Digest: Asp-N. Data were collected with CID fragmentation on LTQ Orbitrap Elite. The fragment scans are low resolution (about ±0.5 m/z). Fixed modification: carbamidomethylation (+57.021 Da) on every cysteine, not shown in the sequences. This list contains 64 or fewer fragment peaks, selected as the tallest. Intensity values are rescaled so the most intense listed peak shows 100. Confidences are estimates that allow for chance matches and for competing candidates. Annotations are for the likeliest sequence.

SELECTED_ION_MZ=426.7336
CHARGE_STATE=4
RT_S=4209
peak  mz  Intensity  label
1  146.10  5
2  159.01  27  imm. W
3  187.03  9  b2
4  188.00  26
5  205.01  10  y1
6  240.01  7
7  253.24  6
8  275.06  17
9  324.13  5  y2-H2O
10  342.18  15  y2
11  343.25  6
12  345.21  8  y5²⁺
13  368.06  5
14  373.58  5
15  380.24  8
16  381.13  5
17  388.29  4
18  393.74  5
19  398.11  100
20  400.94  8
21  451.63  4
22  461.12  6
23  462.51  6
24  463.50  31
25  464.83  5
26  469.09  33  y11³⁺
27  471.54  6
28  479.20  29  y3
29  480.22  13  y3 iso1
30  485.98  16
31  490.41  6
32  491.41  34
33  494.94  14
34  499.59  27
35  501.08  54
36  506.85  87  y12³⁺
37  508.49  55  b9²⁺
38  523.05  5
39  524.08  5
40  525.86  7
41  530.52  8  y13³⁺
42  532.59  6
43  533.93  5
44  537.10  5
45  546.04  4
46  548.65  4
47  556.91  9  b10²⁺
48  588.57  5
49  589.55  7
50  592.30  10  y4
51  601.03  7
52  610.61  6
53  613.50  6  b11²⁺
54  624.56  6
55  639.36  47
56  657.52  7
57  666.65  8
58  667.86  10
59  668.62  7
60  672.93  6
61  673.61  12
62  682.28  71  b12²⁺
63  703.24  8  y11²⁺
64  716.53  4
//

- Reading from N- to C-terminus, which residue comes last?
  The residue is tryptophan (W).

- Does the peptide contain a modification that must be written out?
  Nope.

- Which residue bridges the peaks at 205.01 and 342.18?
  The step is 137.17; histidine (H) has residue mass 137.06 and matches it.

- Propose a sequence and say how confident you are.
  DALKFRLNGPIHHW, confident

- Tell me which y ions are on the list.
  y1, y2, y3, y4, y5, y11, y12 and y13.